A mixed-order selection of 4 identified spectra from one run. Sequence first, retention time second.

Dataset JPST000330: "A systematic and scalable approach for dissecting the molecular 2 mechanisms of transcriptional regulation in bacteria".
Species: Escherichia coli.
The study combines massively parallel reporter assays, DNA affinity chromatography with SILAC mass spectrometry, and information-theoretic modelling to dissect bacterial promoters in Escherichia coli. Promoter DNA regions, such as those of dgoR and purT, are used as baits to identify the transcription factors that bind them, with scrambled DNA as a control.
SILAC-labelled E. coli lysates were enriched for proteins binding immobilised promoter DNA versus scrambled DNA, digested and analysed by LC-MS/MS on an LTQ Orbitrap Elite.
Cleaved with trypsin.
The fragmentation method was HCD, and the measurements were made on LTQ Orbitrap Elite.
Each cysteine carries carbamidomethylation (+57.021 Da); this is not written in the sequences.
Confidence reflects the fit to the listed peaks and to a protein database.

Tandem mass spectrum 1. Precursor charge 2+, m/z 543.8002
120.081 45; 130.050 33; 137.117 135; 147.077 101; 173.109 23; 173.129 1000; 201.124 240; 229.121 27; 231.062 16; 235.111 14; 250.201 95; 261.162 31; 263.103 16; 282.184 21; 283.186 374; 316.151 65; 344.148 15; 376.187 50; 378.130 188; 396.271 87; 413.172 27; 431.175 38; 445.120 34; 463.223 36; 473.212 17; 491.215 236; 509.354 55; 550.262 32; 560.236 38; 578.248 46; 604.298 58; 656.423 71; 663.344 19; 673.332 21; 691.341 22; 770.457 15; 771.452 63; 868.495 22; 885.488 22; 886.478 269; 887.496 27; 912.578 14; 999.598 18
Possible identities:
- SLDDFLIK[+8.0142]Q, confident
Marked peaks: y(1)+ = 147.077; y(2)+ = 283.186; y(3)+ = 396.271; y(4)+ = 509.354; y(5)+ = 656.423; y(6)+ = 771.452; y(7)+ = 886.478; b(2)+ = 201.124; b(3)+ = 316.151; b(4)+ = 431.175; b(5)+ = 578.248; y(1)-NH3+ = 130.050; b(4)-H2O+ = 413.172; b(5)-H2O+ = 560.236; a(2)+ = 173.129; internal-LD = 229.121; internal-DD = 231.062; internal-DF-CO = 235.111; internal-IK[+8.0142] = 250.201; internal-FL = 261.162; internal-DF = 263.103; internal-LDD = 344.148; internal-DFL = 376.187; internal-DDF = 378.130; internal-LDDF = 491.215; imm F = 120.081; y(7)+ M+1 = 887.496
Retention time: 45.1 min

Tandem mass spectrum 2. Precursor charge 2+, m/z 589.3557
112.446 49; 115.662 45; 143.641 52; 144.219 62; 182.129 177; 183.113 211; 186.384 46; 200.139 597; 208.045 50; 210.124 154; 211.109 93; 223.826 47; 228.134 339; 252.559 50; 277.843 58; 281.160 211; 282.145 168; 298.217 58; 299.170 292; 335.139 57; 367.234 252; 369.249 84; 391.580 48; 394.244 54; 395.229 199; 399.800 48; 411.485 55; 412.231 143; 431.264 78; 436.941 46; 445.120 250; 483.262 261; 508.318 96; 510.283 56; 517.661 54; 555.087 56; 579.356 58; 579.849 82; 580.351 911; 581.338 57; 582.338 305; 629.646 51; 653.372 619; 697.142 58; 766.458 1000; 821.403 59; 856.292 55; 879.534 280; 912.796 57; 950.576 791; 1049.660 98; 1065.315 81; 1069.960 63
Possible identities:
- QVAILAVAGAEK[+8.0142], confident
Marked peaks: y(4)+ = 412.231; y(5)+ = 483.262; y(6)+ = 582.338; y(7)+ = 653.372; y(9)+ = 879.534; y(10)+ = 950.576; y(11)+ = 1049.660; b(2)+ = 228.134; b(3)+ = 299.170; b(8)+ = 766.458; y(9)-H2O++ = 431.264; b(2)-H2O+ = 210.124; b(2)-NH3+ = 211.109; b(3)-H2O+ = 281.160; b(3)-NH3+ = 282.145; b(4)-H2O+ = 394.244; b(4)-NH3+ = 395.229; b(5)-NH3+ = 508.318; b(6)-NH3+ = 579.356; a(2)+ = 200.139; parent-H2O++ = 580.351; internal-AIL = 298.217; internal-AILA = 369.249
Retention time: 39.1 min

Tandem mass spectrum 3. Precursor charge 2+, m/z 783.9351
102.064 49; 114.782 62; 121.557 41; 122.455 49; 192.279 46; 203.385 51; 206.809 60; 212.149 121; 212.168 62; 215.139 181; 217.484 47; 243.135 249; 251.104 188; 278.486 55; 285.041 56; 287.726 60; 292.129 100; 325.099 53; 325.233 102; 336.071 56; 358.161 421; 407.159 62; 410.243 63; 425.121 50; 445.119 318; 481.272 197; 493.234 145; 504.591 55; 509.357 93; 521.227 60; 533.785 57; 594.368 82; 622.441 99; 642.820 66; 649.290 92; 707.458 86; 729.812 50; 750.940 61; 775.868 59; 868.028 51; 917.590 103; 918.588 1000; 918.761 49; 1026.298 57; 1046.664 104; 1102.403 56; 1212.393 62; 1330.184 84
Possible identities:
- IEDYQPQALAILGK[+8.0142], confident
Marked peaks: y(2)+ = 212.149; y(3)+ = 325.233; y(5)+ = 509.357; y(6)+ = 622.441; y(9)+ = 918.588; b(2)+ = 243.135; b(3)+ = 358.161; b(4)+ = 521.227; b(5)+ = 649.290; a(2)+ = 215.139; a(4)+ = 493.234; internal-YQ = 292.129; internal-DYQ = 407.159; internal-PQAL = 410.243; internal-PQALA = 481.272; internal-PQALAI = 594.368
Retention time: 48.8 min

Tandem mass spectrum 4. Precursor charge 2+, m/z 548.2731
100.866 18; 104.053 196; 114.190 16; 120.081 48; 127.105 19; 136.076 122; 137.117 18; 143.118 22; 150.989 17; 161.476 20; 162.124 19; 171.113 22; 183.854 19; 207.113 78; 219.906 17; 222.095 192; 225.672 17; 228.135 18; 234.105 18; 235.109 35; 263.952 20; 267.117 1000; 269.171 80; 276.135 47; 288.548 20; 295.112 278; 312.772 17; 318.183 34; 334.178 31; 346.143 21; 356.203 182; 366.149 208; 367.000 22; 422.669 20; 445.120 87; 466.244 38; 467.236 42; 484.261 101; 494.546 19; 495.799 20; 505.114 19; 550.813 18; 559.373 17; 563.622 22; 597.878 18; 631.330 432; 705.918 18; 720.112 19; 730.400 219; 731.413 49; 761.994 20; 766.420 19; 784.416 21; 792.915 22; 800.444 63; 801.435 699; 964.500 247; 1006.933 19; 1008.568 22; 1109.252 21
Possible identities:
- MYAVFQSGGK[+8.0142], confident
Marked peaks: y(3)+ = 269.171; y(4)+ = 356.203; y(5)+ = 484.261; y(6)+ = 631.330; y(7)+ = 730.400; y(8)+ = 801.435; y(9)+ = 964.500; b(2)+ = 295.112; b(3)+ = 366.149; y(1)-H2O+ = 137.117; y(5)-NH3+ = 467.236; y(8)-NH3+ = 784.416; a(2)+ = 267.117; internal-AV-CO = 143.118; internal-AV = 171.113; internal-YA-CO = 207.113; internal-YA = 235.109; internal-FQ = 276.135; internal-AVF = 318.183; internal-YAV = 334.178; imm M = 104.053; imm F = 120.081; imm Y = 136.076; y(7)+ M+1 = 731.413
Retention time: 30.7 min